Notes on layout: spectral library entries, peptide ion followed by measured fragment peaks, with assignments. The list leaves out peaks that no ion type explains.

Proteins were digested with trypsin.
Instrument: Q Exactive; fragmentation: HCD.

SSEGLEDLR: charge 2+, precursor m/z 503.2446
84.0447 (I=0.190) <imm. E-H2O>
86.0967 (I=1.000) <imm. L/I>
102.0550 (I=0.557) <imm. E>
147.0757 (I=0.433) <a2+>
157.0603 (I=0.291) <b2-H2O+>
175.0705 (I=0.362) <b2+>
175.1188 (I=0.401) <y1+>
286.1011 (I=0.237) <b3-H2O+>
288.2016 (I=0.819) <y2+>
403.2281 (I=0.231) <y3+>
532.2680 (I=0.452) <y4+>
645.3453 (I=0.181) <y5+>
702.3727 (I=0.777) <y6+>
813.4054 (I=0.089) <y7-H2O+>
831.4149 (I=0.392) <y7+>
Confidence: very strong

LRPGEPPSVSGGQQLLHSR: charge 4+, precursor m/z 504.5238
155.0808 (I=0.033) <int(PG)>
157.0961 (I=0.032) <int(PS-CO)>
159.1120 (I=0.063) <int(SV-CO)>
175.1185 (I=0.065) <y1+>
185.0912 (I=0.034) <int(PS)>
186.0866 (I=0.030) <int(GQ)>
187.1066 (I=0.044) <int(SV)>
200.1079 (I=0.035) <y3++>
253.1644 (I=0.214) <b2-NH3+>
262.1497 (I=0.187) <y2+>
270.1913 (I=0.143) <b2+>
277.1563 (I=0.063) <b5++>
284.1224 (I=0.102) <int(PGE)>
316.6776 (I=0.035) <b6-H2O++>
325.6830 (I=0.137) <b6++>
330.1390 (I=0.039) <int(SGGQ)>
374.2086 (I=0.062) <b7++>
399.2077 (I=0.305) <y3+>
417.7250 (I=0.033) <b8++>
424.2647 (I=0.040) <b4+>
432.7376 (I=0.032) <y7-NH3++>
455.9113 (I=0.061) <y13+++>
469.7586 (I=0.076) <y8++>
488.2611 (I=0.149) <y14+++>
498.2708 (I=0.168) <y9++>
512.2916 (I=0.302) <y4+>
525.3127 (I=0.204) <a5+>
533.2749 (I=0.089) <y10-NH3++>
541.7856 (I=0.481) <y10++>
553.3064 (I=1.000) <b5+>
591.3186 (I=0.085) <y11++>
625.3755 (I=0.194) <y5+>
625.8301 (I=0.041) <y12-H2O++>
634.8330 (I=0.140) <y12++>
650.3582 (I=0.131) <b6+>
674.8552 (I=0.038) <y13-NH3++>
683.3624 (I=0.206) <y13++>
731.8892 (I=0.040) <y14++>
736.4088 (I=0.030) <y6-NH3+>
753.4296 (I=0.154) <y6+>
806.4435 (I=0.033) <a8+>
816.4327 (I=0.179) <b8-H2O+>
834.4442 (I=0.119) <b8+>
933.5074 (I=0.035) <b9+>
938.5107 (I=0.030) <y8+>
995.5276 (I=0.070) <y9+>
1082.5607 (I=0.150) <y10+>
Confidence: very strong

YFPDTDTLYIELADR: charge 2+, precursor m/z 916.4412
136.0751 (I=0.949) <imm. Y>
157.1324 (I=0.136) <int(LA-CO)>
175.1182 (I=0.702) <y1+>
185.0916 (I=0.169) <int(PD-CO)>
185.1271 (I=0.143) <int(LA)>
197.1273 (I=0.146) <int(TL-H2O)>
213.0857 (I=0.354) <int(PD)>
215.1379 (I=0.244) <int(TL)>
283.1430 (I=0.749) <a2+>
296.1224 (I=0.188) <int(PDT-H2O)>
311.1366 (I=0.205) <b2+>
314.1335 (I=0.208) <int(PDT)>
361.1823 (I=0.168) <y3+>
429.1588 (I=0.415) <int(PDTD)>
474.2693 (I=0.160) <y4+>
603.3082 (I=0.290) <y5+>
643.2909 (I=0.206) <int(PDTDTL)>
716.3925 (I=0.355) <y6+>
752.3641 (I=0.341) <y13-H2O++>
761.3712 (I=1.000) <y13++>
834.9026 (I=0.188) <y14++>
879.4531 (I=0.796) <y7+>
907.4342 (I=0.138) <p-H2O++>
992.5451 (I=0.288) <y8+>
1093.5906 (I=0.319) <y9+>
1208.6091 (I=0.216) <y10+>
1309.6552 (I=0.362) <y11+>
1424.6985 (I=0.269) <y12+>
1521.7346 (I=0.742) <y13+>
Confidence: very strong

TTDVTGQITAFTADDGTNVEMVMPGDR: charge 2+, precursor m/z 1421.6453
287.1334 (I=0.053) <int(TGQ)>
318.1278 (I=0.077) <b3+>
347.1647 (I=0.030) <y3+>
389.2008 (I=0.037) <a4+>
400.2193 (I=0.038) <int(TGQI)>
417.1962 (I=0.073) <b4+>
427.1907 (I=0.028) <y4-NH3+>
444.2179 (I=1.000) <y4+>
500.2307 (I=0.039) <b5-H2O+>
518.2422 (I=0.065) <b5+>
557.2501 (I=0.041) <b6-H2O+>
674.3260 (I=0.161) <y6+>
685.3107 (I=0.081) <b7-H2O+>
703.3222 (I=0.111) <b7+>
788.4100 (I=0.029) <a8+>
798.3944 (I=0.085) <b8-H2O+>
805.3651 (I=0.186) <y7+>
816.4059 (I=0.167) <b8+>
899.4424 (I=0.057) <b9-H2O+>
917.4529 (I=0.060) <b9+>
934.4077 (I=0.184) <y8+>
970.4791 (I=0.116) <b10-H2O+>
988.4894 (I=0.076) <b10+>
1033.4746 (I=0.056) <y9+>
1117.5457 (I=0.048) <b11-H2O+>
1135.5559 (I=0.062) <b11+>
1147.5182 (I=0.069) <y10+>
1248.5668 (I=0.029) <y11+>
1305.5857 (I=0.166) <y12+>
1535.6392 (I=0.147) <y14+>
1606.6838 (I=0.205) <y15+>
1707.7251 (I=0.318) <y16+>
1854.7942 (I=0.284) <y17+>
1908.8677 (I=0.061) <b19+>
1925.8409 (I=0.165) <y18+>
2026.8925 (I=0.302) <y19+>
2139.9766 (I=0.091) <y20+>
2325.0442 (I=0.031) <y22+>
2326.0435 (I=0.055) <y22+ 13C>
Confidence: very strong